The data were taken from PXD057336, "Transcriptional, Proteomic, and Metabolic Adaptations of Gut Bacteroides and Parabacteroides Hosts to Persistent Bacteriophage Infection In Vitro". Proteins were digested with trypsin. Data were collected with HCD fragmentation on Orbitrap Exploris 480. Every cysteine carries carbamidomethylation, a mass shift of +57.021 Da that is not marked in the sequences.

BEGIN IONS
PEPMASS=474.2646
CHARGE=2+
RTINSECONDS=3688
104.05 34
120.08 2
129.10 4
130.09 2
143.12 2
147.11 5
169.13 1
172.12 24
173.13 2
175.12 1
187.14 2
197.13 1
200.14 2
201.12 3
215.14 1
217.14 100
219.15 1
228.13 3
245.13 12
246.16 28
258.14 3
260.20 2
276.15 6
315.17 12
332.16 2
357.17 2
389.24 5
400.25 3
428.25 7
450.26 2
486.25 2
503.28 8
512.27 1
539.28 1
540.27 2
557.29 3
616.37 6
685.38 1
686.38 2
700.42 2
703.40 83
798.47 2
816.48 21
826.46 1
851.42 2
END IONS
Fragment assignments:
147.11 y1 +K
276.15 y2 +E
389.24 y3 +I
503.28 y4 +N
616.37 y5 +L
703.40 y6 +S
816.48 y7 +I
245.13 b2 +MI
332.16 b3 +S
129.10 y1-H2O
130.09 y1-NH3
258.14 y2-H2O
486.25 y4-NH3
685.38 y6-H2O
686.38 y6-NH3
798.47 y7-H2O
217.14 a2
173.13 int(IS-CO)
200.14 int(LN-CO)
201.12 int(IS)
228.13 int(LN)
315.17 int(SLN)
357.17 int(NIE)
428.25 int(ISLN)
104.05 imm. M
Possible identities:
1) MISLNIEK - 99%
Theoretical neutral mass: 946.5158 Da | Mass error: -1.2 ppm | Share of listed intensity explained: 80% | Neutral mass: 946.515 Da | Residues whose order the peaks leave open: none